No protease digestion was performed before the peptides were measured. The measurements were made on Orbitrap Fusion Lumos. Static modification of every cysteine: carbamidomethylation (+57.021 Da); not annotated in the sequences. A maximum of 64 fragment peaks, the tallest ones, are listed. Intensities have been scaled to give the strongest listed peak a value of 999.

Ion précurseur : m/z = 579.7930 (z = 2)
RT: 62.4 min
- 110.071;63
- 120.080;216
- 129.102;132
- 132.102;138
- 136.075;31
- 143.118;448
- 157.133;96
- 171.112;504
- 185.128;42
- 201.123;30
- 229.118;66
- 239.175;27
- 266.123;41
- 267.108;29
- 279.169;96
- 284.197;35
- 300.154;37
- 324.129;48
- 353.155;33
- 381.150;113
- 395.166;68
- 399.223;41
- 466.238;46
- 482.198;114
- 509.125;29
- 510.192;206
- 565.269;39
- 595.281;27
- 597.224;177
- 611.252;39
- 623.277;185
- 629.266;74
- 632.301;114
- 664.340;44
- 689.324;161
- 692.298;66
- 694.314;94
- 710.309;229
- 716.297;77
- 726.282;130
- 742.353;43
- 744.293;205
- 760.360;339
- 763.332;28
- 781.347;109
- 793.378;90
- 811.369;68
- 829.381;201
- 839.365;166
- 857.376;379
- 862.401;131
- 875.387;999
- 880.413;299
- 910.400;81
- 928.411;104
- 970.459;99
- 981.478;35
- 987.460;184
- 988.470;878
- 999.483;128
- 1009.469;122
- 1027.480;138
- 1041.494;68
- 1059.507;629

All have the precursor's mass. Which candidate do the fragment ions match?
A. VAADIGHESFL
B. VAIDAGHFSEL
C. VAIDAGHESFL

C: VAIDAGHESFL. Looking at matched b and y ions, we get 11 for A, 12 for B and 15 for C.

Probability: 0.99
Peak identities:
110.07,Imm-H
120.08,Imm-F
132.10,y1
143.12,a2
157.13,int. AI-28
171.11,b2
185.13,int. AI
201.12,int. ID-28
229.12,int. ID
266.12,int. AGH
267.11,int. HE
279.17,y2
284.20,b3
300.15,int. AID
324.13,int. GHE
381.15,int. DAGH
395.17,int. AGHE
399.22,b4
632.30,y5
664.34,b7
689.32,y6
742.35,y7-18
760.36,y7
793.38,b8
857.38,y8-18
862.40,b9-18
875.39,y8
880.41,b9
970.46,y9-18
988.47,y9
999.48,a10
1009.47,b10-18
1027.48,b10
1041.49,y10-18
1059.51,y10